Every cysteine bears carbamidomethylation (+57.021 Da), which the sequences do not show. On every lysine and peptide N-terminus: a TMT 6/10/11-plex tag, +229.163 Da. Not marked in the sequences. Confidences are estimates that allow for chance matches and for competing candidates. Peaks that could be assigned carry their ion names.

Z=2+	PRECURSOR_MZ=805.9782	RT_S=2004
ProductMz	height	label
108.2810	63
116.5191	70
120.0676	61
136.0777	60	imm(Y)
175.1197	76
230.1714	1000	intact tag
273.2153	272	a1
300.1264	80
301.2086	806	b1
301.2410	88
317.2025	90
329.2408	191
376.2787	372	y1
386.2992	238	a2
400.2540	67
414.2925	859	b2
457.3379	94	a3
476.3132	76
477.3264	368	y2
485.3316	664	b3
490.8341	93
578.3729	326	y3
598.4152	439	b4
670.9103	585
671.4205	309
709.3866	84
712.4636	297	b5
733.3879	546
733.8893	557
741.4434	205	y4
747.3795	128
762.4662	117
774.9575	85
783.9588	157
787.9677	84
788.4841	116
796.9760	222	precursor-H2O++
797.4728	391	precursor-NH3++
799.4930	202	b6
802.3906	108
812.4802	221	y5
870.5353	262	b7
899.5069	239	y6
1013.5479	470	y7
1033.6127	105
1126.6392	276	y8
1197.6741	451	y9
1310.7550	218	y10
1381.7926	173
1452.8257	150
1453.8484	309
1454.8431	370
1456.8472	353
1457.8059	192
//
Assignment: AIAINSAYTTK, 0.99
PTMs: only the fixed ones | Theoretical neutral mass: 1609.9445 Da | Precursor mass error: -1.6 ppm | Share of listed intensity explained: 62% | Backbone bonds with an ion: 10 of 10 | Organism: Mus musculus | Order taken from the database: none

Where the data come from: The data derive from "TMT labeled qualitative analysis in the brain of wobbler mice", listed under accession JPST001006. This one is from Mus musculus. Digested with trypsin. Mass spectrometer used: Q Exactive.